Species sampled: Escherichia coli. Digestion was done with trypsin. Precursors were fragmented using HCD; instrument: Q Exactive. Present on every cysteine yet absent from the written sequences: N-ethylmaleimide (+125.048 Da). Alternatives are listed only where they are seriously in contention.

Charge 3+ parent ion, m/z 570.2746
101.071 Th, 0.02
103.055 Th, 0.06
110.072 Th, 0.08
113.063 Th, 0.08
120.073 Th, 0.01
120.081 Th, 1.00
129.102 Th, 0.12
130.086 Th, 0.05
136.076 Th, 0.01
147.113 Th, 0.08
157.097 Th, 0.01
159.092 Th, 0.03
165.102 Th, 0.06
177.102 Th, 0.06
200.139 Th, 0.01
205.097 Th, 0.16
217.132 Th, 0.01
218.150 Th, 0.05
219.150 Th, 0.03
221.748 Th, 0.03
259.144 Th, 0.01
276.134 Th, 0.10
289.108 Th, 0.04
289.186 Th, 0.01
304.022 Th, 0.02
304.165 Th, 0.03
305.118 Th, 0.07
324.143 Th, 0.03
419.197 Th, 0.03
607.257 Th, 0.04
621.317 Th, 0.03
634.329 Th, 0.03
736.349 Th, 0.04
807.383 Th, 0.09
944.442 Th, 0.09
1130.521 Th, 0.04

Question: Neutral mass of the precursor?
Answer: M = (m/z − 1.00728) × 3 = 1707.802 Da.

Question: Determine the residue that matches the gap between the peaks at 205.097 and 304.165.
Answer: The gap is 99.068, which matches valine (V), residue mass 99.068.

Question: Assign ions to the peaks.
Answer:
m/z 147.113: y1
m/z 218.150: y2
m/z 289.186: y3
m/z 621.317: y7
m/z 736.349: y8
m/z 807.383: y9
m/z 944.442: y10
m/z 1130.521: y11
m/z 205.097: b2
m/z 304.165: b3
m/z 129.102: y1-H2O
m/z 130.086: y1-NH3
m/z 200.139: y2-H2O
m/z 177.102: a2
m/z 157.097: GV internal
m/z 276.134: FQ internal
m/z 324.143: WH internal
m/z 101.071: Imm-Q
m/z 110.072: Imm-H
m/z 120.081: Imm-F
m/z 159.092: Imm-W

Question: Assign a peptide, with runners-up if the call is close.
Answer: FGVFQWHADGSSTAAK (0.99)

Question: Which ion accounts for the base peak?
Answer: At m/z 120.081: Imm-F, corresponding to the immonium ion of phenylalanine.

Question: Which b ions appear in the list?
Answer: b2 and b3.

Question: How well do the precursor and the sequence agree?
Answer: Calculation gives m/z 570.2741, hence an error of +0.8 ppm.

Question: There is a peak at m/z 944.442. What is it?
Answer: The ion y10 accounts for m/z 944.442: the last 10 residues (HADGSSTAAK), charge 1+.